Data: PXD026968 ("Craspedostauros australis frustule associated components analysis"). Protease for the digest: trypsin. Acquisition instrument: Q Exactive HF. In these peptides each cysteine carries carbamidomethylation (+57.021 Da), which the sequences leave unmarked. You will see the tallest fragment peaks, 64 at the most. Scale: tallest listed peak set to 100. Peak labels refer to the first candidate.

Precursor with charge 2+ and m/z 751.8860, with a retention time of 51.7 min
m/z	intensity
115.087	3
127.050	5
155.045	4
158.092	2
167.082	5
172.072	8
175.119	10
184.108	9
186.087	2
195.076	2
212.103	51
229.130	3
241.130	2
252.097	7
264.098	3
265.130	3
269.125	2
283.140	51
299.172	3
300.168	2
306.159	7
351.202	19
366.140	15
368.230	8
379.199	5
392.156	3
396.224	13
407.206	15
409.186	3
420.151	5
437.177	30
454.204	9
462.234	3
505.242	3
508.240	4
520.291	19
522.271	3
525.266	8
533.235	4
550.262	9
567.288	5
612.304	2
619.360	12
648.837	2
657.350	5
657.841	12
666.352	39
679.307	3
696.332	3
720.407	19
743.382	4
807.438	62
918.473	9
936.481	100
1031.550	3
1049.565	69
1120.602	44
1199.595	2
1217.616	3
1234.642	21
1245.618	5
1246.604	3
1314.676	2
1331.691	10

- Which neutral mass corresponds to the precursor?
  1501.757 Da, where the mass equals 2 times (m/z − 1.00728).

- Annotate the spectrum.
  175.119 = y1 +R | 306.159 = y2 +M | 407.206 = y3 +T | 520.291 = y4 +L | 619.360 = y5 +V | 720.407 = y6 +T | 807.438 = y7 +S | 936.481 = y8 +E | 1049.565 = y9 +L | 1120.602 = y10 +A | 1234.642 = y11 +N | 1331.691 = y12 +P | 666.352 = y12++ | 172.072 = b2 +GN | 269.125 = b3 +P | 454.204 = b5 +NA | 567.288 = b6 +L | 696.332 = b7 +E | 158.092 = y1-NH3 | 918.473 = y8-H2O | 1031.550 = y9-H2O | 1217.616 = y11-NH3 | 1314.676 = y12-NH3 | 657.350 = y12-H2O++ | 657.841 = y12-NH3++ | 155.045 = b2-NH3 | 252.097 = b3-NH3 | 366.140 = b4-NH3 | 437.177 = b5-NH3 | 550.262 = b6-NH3 | 679.307 = b7-NH3 | 241.130 = a3 | 184.108 = internal NP-CO | 186.087 = internal NA | 212.103 = internal NP | 283.140 = internal PNA | 299.172 = internal NAL | 396.224 = internal PNAL | 525.266 = internal PNALE

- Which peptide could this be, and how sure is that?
  GNPNALESTVLTMR - very high

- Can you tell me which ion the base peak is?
  m/z 936.481: y8, the last 8 residues (ESTVLTMR), charge 1+.

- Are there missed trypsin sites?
  No missed sites.